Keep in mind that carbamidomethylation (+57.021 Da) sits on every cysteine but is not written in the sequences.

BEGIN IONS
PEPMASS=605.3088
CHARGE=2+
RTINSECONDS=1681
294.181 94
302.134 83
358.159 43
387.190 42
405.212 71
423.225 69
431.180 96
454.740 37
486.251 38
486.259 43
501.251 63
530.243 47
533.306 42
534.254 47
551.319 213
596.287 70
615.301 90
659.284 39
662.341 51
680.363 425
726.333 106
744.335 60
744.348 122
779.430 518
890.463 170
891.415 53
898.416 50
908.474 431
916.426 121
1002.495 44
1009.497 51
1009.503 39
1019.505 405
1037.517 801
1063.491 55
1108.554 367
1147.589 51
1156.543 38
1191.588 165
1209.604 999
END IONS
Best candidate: TAEEVEKEFK (confidence 0.99)
Elemental formula: C53H84N12O20
Mass error: +8.7 ppm
Measured neutral mass: 1208.603 Da
Cleavage: one end was not made by the enzyme
Stretches of unproven order: none
What each peak is: 1209.604 [parent] | 1037.517 [y8] | 779.430 [y6] | 908.474 [y7] | 680.363 [y5] | 1019.505 [y8-H2O] | 1108.554 [y9] | 551.319 [y4] | 890.463 [y7-H2O] | 916.426 [b8] | 431.180 [b4] | 294.181 [y2] | 302.134 [b3] | 405.212 [y3-H2O] | 423.225 [y3] | 1063.491 [b9] | 898.416 [b8-H2O] | 530.243 [b5] | 534.254 [EKEF internal] | 486.259 [EVEK internal] | 358.159 [EEV internal] | 387.190 [EKE internal] | 533.306 [y4-H2O] | 659.284 [b6] | 454.740 [y7++]

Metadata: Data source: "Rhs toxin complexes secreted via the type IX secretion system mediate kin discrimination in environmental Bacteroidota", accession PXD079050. The specimen is from Chryseobacterium nematophagum. Sample conditions: material: culture supernatant (secreted proteins); time: overnight culture; extract: TCA precipitation. Digestion: trypsin. Which instrument? timsTOF HT.